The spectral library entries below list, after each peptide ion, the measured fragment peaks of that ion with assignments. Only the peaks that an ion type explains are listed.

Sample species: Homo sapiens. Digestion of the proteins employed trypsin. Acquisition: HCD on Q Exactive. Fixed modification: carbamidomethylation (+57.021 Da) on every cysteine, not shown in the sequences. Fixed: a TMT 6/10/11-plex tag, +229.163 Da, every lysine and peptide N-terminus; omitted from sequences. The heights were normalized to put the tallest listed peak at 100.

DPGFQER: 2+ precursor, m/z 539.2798
120.081 8 imm F
155.081 3 PG internal
158.092 5 y1-NH3
175.119 18 y1
230.170 14 whole tag
258.109 1 QE internal
276.134 1 FQ internal
302.151 1 PGF internal
345.197 41 b1
430.208 5 PGFQ internal
442.249 1 b2
471.275 1 a3
499.271 15 b3
559.253 2 PGFQE internal
579.291 2 y4
618.343 12 a4
636.308 2 y5
646.340 14 b4
715.349 3 y6-H2O
716.334 8 y6-NH3
733.363 100 y6
746.406 2 a5
774.399 7 b5
875.448 1 a6
903.441 1 b6
Assignment confidence: confident, 99%

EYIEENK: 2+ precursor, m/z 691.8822
136.076 9 imm Y
230.170 100 whole tag
331.218 19 a1
359.213 42 b1
376.276 15 y1
490.319 18 y2
494.280 13 a2
522.276 38 b2
607.365 7 a3
619.362 15 y3
635.360 24 b3
682.878 2 precursor-H2O 2+
736.405 2 a4
748.405 20 y4
764.404 23 b4
861.489 13 y5
893.445 12 b5
1007.482 4 b6
1024.548 16 y6
Assignment confidence: confident, 99%

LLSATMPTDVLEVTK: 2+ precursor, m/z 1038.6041
199.108 2 PT internal
201.124 2 LS internal
230.171 100 whole tag
296.125 7 PTD-H2O internal
314.135 19 PTD internal
315.260 38 a1
343.255 71 b1
376.276 40 y1
413.204 12 PTDV internal
428.344 8 a2
456.339 45 b2
477.324 49 y2
515.378 7 a3
525.360 7 b3-H2O
526.289 6 PTDVL internal
543.371 42 b3
576.393 32 y3
586.413 9 a4
596.399 10 b4-H2O
614.409 39 b4
655.332 8 PTDVLE internal
697.446 21 b5-H2O
705.435 18 y4
715.456 71 b5
818.515 22 y5
828.487 21 b6-H2O
846.497 47 b6
917.590 19 y6
1029.603 2 precursor-H2O 2+
1030.096 6 precursor-NH3 2+
1032.615 5 y7
1133.664 2 y8
1159.627 21 b9
1212.707 2 y9-H2O
1213.709 2 y9-H2O iso1
1230.716 52 y9
1258.693 7 b10
1361.759 11 y10
1371.774 6 b11
1462.804 10 y11
1500.820 6 b12
1533.840 8 y12
1599.888 4 b13
1620.872 8 y13
1733.963 4 y14
Assignment confidence: confident, 99%

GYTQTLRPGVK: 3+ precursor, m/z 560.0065
136.076 9 imm Y
230.170 100 whole tag
287.191 7 b1
315.212 7 y4 2+
376.276 54 y1
422.260 10 a2
450.256 13 b2
475.343 4 y2
525.301 15 b7 2+
532.366 21 y3
533.293 4 b3-H2O
551.303 15 b3
564.358 3 y8 2+
614.881 4 y9 2+
629.418 97 y4
651.367 6 a4
679.361 22 b4
768.494 13 y5-NH3
780.409 29 b5
893.493 12 b6
1032.571 6 b7-NH3
Assignment confidence: confident, 99%

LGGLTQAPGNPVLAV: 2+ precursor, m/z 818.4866
155.082 8 PG internal
157.134 4 LA-CO internal
169.134 27 PV-CO internal
185.129 7 LA internal
189.123 3 y2
197.129 21 PV internal
212.103 3 NP internal
230.170 18 whole tag
269.125 52 PGN internal
310.213 11 PVL internal
315.259 3 a1
340.162 7 APGN internal
343.254 9 b1
366.178 10 PGNP internal
381.250 4 PVLA internal
400.276 4 b2
457.298 8 b3
465.247 5 PGNPV internal
498.329 3 y5
542.388 8 a4
570.382 21 b4
643.435 3 a5
653.419 5 b5-H2O
671.430 21 b5
771.494 8 a6
781.477 9 b6-H2O
799.488 60 b6
842.531 13 a7
852.514 2 b7-H2O
853.499 4 b7-NH3
870.526 100 b7
1024.605 8 b9
1110.647 9 a10
1121.613 4 b10-NH3
1138.643 44 b10
Assignment confidence: confident, 99%